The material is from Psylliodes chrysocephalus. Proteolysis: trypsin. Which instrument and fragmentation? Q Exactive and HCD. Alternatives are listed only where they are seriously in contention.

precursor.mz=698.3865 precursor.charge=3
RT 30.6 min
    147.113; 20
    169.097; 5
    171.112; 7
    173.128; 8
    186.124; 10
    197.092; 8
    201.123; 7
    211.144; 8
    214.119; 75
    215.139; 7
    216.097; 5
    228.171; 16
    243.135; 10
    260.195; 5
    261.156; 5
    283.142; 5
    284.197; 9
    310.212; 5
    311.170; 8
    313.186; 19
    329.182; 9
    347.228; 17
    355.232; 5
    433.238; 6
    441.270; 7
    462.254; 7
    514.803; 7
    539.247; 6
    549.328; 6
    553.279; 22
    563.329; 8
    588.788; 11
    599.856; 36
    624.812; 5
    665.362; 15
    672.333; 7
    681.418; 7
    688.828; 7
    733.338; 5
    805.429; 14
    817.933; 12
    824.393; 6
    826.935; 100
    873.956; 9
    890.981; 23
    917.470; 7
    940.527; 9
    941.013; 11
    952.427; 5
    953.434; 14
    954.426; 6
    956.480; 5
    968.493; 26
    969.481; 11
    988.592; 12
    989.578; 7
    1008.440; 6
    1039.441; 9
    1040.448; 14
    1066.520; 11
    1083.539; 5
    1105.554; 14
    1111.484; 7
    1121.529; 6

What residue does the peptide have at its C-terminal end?
K, lysine.

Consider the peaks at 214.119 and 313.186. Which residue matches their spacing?
The spacing comes out at 99.067. That corresponds to valine (V), residue mass 99.068.

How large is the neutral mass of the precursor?
Multiplying (m/z − 1.00728) by 3 gives a neutral mass of 2092.138 Da.

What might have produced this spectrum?
VNVKPLVTHHYTLEDSLK (0.99)

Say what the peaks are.
ion	m/z
y14++	826.935
b2	214.119
y8	968.493
y15++	890.981
y9++	553.279
y1	147.113
b3	313.186
y3	347.228
internal VK	228.171
y17+++	665.362
y7	805.429
y9	1105.554
b9	988.592
y14-H2O++	817.933
internal LE	243.135
a2	186.124
b15++	873.956
b10++	563.329
internal VT-CO	173.128
b2-NH3	197.092
internal PL	211.144
y11++	672.333
internal TL	215.139
internal VT	201.123
y4	462.254
b16++	917.470
y2	260.195
internal PLV	310.212
b5-NH3++	261.156